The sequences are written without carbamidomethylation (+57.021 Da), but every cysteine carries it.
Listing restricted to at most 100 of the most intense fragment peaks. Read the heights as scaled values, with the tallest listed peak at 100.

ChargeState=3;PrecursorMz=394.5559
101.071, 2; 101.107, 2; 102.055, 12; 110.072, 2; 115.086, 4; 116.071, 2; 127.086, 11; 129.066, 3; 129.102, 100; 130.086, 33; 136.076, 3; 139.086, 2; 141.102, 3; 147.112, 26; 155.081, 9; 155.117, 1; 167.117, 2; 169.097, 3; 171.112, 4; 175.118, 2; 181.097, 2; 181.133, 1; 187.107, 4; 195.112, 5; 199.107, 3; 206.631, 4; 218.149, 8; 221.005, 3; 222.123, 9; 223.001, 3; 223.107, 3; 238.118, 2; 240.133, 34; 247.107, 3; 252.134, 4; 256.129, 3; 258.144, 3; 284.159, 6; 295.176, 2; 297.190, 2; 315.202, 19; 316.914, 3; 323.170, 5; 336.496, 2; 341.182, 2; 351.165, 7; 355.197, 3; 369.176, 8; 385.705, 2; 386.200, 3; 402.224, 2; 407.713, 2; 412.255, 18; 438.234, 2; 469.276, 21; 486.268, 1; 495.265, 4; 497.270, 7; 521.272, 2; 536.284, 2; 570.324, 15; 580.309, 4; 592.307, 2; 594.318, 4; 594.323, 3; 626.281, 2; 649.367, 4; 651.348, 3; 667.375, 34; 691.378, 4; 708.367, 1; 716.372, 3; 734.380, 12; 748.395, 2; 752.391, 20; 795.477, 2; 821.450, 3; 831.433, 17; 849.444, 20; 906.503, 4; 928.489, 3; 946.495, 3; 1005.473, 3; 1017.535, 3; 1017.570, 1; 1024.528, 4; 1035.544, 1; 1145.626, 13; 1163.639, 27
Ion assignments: immonium K 101.107, a1 102.055, int(GP-CO) 127.086, y1-H2O 129.102, y1-NH3 130.086, int(PA-CO) 141.102, y1 147.112, int(GP) 155.081, int(PP-CO) 167.117, int(PA) 169.097, int(PT-CO) 171.112, int(PT-H2O) 181.097, int(PP) 195.112, int(PT) 199.107, y4²⁺ 206.631, y2 218.149, int(PTG-H2O) 238.118, b2-H2O 240.133, int(GPP) 252.134, int(PTG) 256.129, b2 258.144, y3-H2O 297.190, y3 315.202, int(GPPA) 323.170, int(EKP) 355.197, b3-H2O 369.176, b7²⁺ 385.705, y4 412.255, y5 469.276, b4-H2O 497.270, int(PTGPPA) 521.272, y6 570.324, b5-H2O 594.323, y7-H2O 649.367, y7 667.375, b7-H2O 752.391, y8 795.477, b8-H2O 849.444, y9-H2O 906.503, b9-H2O 946.495, b10-H2O 1017.535, b10 1035.544
Proposed peptide: EKEKPTGPPAK
How sure: 99%
Could also be: none
Elemental formula: C52H88N14O17 | Calculated mass: 1180.6452 Da | Backbone bonds with an ion: 9 of 10 | Protein match: Allograft inflammatory factor 1 (AIF1, P55008) | Location: 130-140 | Neutral mass: 1180.646 Da | Residues whose order the peaks leave open: E1-K2

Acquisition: The sample was prepared from Homo sapiens. Experimental condition: strain: peripheral blood mononuclear cells; material: whole cell lysate; extract: affinity pull-down on immobilised UNC0965 (biotinylated UNC0638). Digestion was done with trypsin. Instrument for these spectra: Q Exactive. These are deconvoluted peaks, so an ion of higher charge, the precursor included, can appear at its 1+ m/z.